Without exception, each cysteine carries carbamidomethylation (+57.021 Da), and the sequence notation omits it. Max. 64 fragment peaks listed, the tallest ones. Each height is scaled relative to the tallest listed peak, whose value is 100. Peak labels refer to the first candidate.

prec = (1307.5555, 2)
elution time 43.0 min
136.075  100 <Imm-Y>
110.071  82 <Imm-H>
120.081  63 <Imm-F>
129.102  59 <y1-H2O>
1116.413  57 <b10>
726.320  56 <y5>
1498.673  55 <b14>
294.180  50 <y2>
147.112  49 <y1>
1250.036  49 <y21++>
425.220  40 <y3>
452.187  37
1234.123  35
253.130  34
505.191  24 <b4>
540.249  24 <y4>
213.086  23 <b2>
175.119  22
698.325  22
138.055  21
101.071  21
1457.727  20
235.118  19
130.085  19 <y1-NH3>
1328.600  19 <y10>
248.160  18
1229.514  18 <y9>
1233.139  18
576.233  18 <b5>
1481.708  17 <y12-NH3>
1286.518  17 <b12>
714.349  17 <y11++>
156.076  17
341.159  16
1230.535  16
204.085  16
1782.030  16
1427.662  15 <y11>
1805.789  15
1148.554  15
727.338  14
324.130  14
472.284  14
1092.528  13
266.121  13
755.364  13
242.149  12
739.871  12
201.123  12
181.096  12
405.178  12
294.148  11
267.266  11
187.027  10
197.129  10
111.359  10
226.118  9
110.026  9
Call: DPYEACDGAHAVVICTEWDMFK
Est. probability: 99%
Competing matches: none found
PTMs: only the fixed ones | Bond coverage: 14 of 21 | Order taken from the database: Y3-E4, C6-H10, C15-E17

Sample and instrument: Sampled organism(s): Homo sapiens. Sample details: run type: fraction series; strain: HCCLM3; material: cells; health: hepatocellular carcinoma; method: Q Exactive, data-dependent LC-MS/MS. The technique used to fragment the peptides was HCD.